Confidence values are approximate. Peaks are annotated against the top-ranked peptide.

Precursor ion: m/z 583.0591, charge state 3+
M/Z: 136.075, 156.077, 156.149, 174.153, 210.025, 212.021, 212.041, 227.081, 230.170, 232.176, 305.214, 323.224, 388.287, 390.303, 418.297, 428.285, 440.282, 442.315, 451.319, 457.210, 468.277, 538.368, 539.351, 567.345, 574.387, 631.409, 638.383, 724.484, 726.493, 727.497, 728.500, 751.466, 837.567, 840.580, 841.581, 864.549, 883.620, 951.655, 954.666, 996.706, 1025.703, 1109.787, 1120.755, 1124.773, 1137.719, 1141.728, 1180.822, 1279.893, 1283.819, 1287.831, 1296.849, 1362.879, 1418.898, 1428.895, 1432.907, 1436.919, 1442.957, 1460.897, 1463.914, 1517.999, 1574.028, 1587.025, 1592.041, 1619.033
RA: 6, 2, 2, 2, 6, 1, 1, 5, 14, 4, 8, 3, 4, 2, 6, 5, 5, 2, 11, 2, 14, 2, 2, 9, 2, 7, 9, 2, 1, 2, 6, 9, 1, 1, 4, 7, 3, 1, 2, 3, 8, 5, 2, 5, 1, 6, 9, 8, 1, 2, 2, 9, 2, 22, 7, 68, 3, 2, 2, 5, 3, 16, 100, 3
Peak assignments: 451.319 is y1+ +K(tmtpro); 883.620 is y2+ +K(tmtpro); 442.315 is y2++; 996.706 is y3+ +L; 1109.787 is y4+ +L; 1180.822 is y5+ +A; 1279.893 is y6+ +V; 468.277 is b1+ +(tmtpro)-Y; 567.345 is b2+ +V; 638.383 is b3+ +A; 751.466 is b4+ +L; 864.549 is b5+ +L; 1296.849 is b6+ +K(tmtpro); 440.282 is a1+; 539.351 is a2+; 136.075 is immonium Y; 305.214 is intact tag
Leading candidate: (tmtpro)-YVALLK(tmtpro)K(tmtpro)
Estimated probability: 99%
Formula: C65[13C]21H146N12[15N]6O18
Theoretical neutral mass: 1746.1589 Da
Precursor mass error: -2.0 ppm
Measured neutral mass: 1746.155 Da
Residues whose order the peaks leave open: none

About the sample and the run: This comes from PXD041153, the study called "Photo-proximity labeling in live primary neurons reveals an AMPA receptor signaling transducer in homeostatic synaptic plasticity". The sample was sourced from Rattus norvegicus. Sample conditions: material: primary neurons. The digest was prepared with trypsin. Data acquired on Orbitrap Exploris 480. Fragment peaks have been charge-reduced to 1+ wherever their charge could be determined.